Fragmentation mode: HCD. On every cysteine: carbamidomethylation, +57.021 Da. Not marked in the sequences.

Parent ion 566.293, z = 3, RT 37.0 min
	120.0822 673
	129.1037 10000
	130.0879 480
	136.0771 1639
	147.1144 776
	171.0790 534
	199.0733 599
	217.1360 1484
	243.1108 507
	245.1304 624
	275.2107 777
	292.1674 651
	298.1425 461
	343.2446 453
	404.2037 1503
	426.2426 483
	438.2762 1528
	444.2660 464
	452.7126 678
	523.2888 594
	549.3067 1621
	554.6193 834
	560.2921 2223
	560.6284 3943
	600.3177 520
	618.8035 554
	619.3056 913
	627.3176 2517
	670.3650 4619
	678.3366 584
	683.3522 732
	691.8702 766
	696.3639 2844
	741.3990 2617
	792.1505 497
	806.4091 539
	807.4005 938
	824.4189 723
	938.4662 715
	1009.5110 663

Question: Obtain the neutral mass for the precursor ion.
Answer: In daltons, 1695.857, from (m/z − 1.00728) × 3.

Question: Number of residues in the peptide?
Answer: 14 residues long.

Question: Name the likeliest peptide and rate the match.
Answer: ESVKPFANQEEYKK
How sure: firm

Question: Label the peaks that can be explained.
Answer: immonium F at 120.0822, y1-H2O at 129.1037, y1-NH3 at 130.0879, immonium Y at 136.0771, y1 at 147.1144, b2-H2O at 199.0733, internal-PF-CO at 217.1360, internal-NQ at 243.1108, internal-PF at 245.1304, y2 at 275.2107, internal-YK at 292.1674, b3-H2O at 298.1425, y6-NH3++ at 404.2037, b4-H2O at 426.2426, y3 at 438.2762, internal-KPFA at 444.2660, b5-H2O at 523.2888, y4-H2O at 549.3067, p-H2O+++ at 560.2921, p-H2O+++ M+1 at 560.6284, y10-NH3++ at 618.8035, y10++ at 627.3176, b6-H2O at 670.3650, y5 at 696.3639, b7-H2O at 741.3990, y6-H2O at 806.4091, y6-NH3 at 807.4005, y6 at 824.4189, y7 at 938.4662, y8 at 1009.5110

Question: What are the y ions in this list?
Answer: y1, y2, y3, y5, y6, y7, y8 and y10.

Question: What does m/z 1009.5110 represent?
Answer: At m/z 1009.5110: y8, corresponding to the last 8 residues (ANQEEYKK), charge 1+.

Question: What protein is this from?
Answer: Peroxisomal carnitine O-octanoyltransferase (CROT, Q9UKG9), residues 37 to 50.